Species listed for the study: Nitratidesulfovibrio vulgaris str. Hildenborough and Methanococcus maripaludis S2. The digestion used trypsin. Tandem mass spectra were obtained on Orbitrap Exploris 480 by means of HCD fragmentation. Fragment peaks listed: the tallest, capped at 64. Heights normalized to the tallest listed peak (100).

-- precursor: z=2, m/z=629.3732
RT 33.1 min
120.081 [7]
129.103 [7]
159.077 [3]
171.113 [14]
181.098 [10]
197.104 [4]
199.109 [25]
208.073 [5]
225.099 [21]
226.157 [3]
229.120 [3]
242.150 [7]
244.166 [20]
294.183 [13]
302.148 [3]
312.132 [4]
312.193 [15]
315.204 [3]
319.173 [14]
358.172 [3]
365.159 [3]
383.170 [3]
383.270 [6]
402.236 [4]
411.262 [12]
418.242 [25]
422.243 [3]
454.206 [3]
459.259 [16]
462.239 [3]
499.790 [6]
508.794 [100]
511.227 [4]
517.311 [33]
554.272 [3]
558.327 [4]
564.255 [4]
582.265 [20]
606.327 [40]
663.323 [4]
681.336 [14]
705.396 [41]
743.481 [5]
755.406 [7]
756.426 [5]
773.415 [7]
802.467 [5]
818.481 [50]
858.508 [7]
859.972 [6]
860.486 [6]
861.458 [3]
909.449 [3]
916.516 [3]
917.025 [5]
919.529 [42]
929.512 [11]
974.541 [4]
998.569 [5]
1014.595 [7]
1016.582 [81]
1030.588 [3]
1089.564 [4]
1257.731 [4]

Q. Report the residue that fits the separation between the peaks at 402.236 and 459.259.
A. Peak-to-peak difference 57.023; matches glycine (G), residue mass 57.021.

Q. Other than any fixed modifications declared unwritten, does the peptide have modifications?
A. Modifications to report: none.

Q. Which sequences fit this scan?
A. AGIPTLVFGSAPK
Estimated confidence: 90%

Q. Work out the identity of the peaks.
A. y(2) at 244.166, y(3) at 315.204, y(4) at 402.236, y(5) at 459.259, y(6) at 606.327, y(7) at 705.396, y(8) at 818.481, y(9) at 919.529, y(10) at 1016.582, y(10)++ at 508.794, b(3) at 242.150, y(1)-H2O at 129.103, y(2)-H2O at 226.157, y(10)-H2O at 998.569, y(10)-H2O++ at 499.790, b(5)-H2O at 422.243, p at 1257.731, internal-SA at 159.077, internal-GI at 171.113, internal-PT-H2O at 181.098, internal-PT at 199.109, internal-IPT-H2O at 294.183, internal-IPT at 312.193, internal-PTLV at 411.262, internal-PTLVF at 558.327, imm. F at 120.081
Probably co-isolated: SHSAAGAVIDFAKDKGVDLIVVGSR (4+), giving b(2) at 225.099, b(3) at 312.132, y(3) at 319.173, b(4) at 383.170, y(4) at 418.242, b(5) at 454.206, b(6) at 511.227, y(5) at 517.311, b(7) at 582.265, b(8) at 681.336, y(7) at 743.481, y(8) at 858.508, b(10) at 909.449, y(10) at 1014.595